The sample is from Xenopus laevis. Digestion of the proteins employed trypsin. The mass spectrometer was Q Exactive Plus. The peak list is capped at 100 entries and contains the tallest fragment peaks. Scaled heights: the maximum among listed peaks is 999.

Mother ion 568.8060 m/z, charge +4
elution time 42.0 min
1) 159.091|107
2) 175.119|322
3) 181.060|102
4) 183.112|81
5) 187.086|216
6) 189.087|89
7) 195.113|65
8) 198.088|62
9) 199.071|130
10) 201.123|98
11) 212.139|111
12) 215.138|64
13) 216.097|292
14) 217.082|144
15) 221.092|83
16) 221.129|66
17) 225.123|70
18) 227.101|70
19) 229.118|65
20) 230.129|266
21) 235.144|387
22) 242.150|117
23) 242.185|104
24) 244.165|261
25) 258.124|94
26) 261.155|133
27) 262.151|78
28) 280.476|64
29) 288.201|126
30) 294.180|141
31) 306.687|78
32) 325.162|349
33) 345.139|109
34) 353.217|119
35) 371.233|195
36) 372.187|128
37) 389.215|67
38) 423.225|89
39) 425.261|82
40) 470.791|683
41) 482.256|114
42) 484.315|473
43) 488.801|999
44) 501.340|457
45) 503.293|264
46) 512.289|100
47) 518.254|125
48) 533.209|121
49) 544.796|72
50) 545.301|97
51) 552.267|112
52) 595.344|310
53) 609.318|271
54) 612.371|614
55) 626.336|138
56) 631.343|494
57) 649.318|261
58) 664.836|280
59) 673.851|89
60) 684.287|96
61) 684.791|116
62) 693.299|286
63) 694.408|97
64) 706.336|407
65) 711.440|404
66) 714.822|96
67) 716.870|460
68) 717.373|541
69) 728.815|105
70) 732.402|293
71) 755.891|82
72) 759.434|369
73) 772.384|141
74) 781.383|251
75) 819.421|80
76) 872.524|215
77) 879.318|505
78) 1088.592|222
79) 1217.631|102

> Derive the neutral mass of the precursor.
Take the m/z, subtract 1.00728, multiply what remains by 4, and you get 2271.195 Da.

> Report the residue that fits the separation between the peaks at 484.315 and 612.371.
gap=128.056; residue=glutamine (Q); residue mass=128.059

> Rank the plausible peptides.
KLELQVESQESEIKLEQNK
Probability: 99%

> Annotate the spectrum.
195.113 is y3++; 242.185 is b2; 261.155 is y2; 306.687 is b5++; 345.139 is ESQ internal; 353.217 is b3-H2O; 371.233 is b3; 372.187 is y3-NH3; 389.215 is y3; 484.315 is b4; 518.254 is y4; 544.796 is y9++; 545.301 is y9++ iso1; 595.344 is b5-NH3; 609.318 is y10++; 612.371 is b5; 631.343 is y5; 664.836 is y11-NH3++; 694.408 is b6-NH3; 711.440 is b6; 716.870 is y12++; 717.373 is y12++ iso1; 759.434 is y6; 772.384 is y13-H2O++; 781.383 is y13++; 872.524 is y7; 1088.592 is y9; 1217.631 is y10
Likely also present: ASFNHFDRDHTGALGPEEFK, 4+, precursor 569.52. Ions: 294.180 is y2; 423.225 is y3; 552.267 is y4; 649.318 is y5; 706.336 is y6; 819.421 is y7